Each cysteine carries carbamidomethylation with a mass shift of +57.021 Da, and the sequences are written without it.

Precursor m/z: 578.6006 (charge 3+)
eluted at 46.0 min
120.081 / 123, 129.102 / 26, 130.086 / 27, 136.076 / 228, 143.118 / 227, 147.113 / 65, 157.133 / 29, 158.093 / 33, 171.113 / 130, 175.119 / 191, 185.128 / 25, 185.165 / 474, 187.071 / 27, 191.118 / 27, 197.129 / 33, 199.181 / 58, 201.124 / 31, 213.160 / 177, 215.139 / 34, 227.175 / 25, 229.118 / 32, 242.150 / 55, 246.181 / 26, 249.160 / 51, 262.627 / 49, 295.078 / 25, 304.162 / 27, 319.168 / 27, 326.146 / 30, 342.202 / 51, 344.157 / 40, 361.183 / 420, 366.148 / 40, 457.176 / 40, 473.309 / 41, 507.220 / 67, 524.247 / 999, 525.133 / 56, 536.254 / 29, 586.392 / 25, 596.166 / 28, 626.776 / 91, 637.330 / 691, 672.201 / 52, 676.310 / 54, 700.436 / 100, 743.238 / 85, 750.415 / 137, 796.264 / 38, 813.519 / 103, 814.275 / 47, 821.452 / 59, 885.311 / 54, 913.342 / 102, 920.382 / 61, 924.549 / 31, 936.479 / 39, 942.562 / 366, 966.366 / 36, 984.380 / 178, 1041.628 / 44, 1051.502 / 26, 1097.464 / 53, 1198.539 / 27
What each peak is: 524.247 -> y4; 637.330 -> y5; 361.183 -> y3; 136.076 -> Imm-Y; 143.118 -> a2; 175.119 -> y1; 984.380 -> b9; 750.415 -> y6; 171.113 -> b2; 120.081 -> Imm-F; 913.342 -> b8; 507.220 -> y4-NH3; 920.382 -> b9-CH4SO; 821.452 -> y7; 199.181 -> internal LL-CO; 525.133 -> internal M(ox)M(ox)DD; 242.150 -> b3; 1097.464 -> b10; 262.627 -> y4++; 344.157 -> y3-NH3; 366.148 -> internal AFM(ox); 936.479 -> y8; 966.366 -> b9-H2O; 158.093 -> y1-NH3; 157.133 -> internal AL-CO; 536.254 -> b5; 304.162 -> y2; 1198.539 -> y10; 319.168 -> y5++; 187.071 -> internal DA; 1051.502 -> y9; 295.078 -> internal M(ox)M(ox); 227.175 -> internal LL; 185.128 -> internal AL
Match: AVAFM(ox)M(ox)DDALLYGER
Confidence: confident, 99%
Modifications: oxidation on M5 and oxidation on M6
Intensity explained: 66%
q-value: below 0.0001
Source protein: ABC-type transporter, periplasmic component: PAAT family (H16_A0472, Q0KEE9)
Residues: 196-210
Observed mass: 1732.780 Da
Apparently also in the isolation window: LVELNLQVVK (2+), giving 147.113 -> y1; 213.160 -> b2; 246.181 -> y2; 342.202 -> b3; 473.309 -> y4; 586.392 -> y5; 700.436 -> y6; 813.519 -> y7; 942.562 -> y8; 1041.628 -> y9

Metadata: The sample material stems from Cupriavidus necator H16. Experimental condition: strain: H16 (DSM 428); genome: GCA_000009285.2; material: whole cells; setting: chemostat steady state; medium: minimal medium, ammonium limitation (fructose carbon source); dilution rate: 0.25 per hour. The proteins underwent trypsin digestion. Fragmentation was carried out by HCD, with Q Exactive HF as the instrument.